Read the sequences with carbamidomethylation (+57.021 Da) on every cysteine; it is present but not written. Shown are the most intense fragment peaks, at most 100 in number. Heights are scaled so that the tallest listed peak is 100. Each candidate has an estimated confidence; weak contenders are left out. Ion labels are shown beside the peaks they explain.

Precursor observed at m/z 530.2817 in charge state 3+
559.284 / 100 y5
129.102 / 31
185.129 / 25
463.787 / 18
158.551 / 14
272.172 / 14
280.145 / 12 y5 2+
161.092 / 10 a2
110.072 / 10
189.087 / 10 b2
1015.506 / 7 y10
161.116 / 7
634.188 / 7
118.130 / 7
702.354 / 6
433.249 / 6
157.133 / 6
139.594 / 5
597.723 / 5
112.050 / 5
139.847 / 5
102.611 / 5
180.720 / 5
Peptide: TSTGKVAVNATPESAR (60%)

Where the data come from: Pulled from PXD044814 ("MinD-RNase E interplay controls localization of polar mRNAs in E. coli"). Taxonomy: Escherichia coli. Recorded for this sample: strain: chi1488 (minicell-producing); material: minicells (cell poles); extract: anti-GFP pull-down of MS2-GFP-bound RNA, on-bead tryptic digest. The protease used was trypsin. Instrument for these spectra: Q Exactive Plus. Where isotope peaks gave a fragment's charge, it was converted to its singly charged m/z.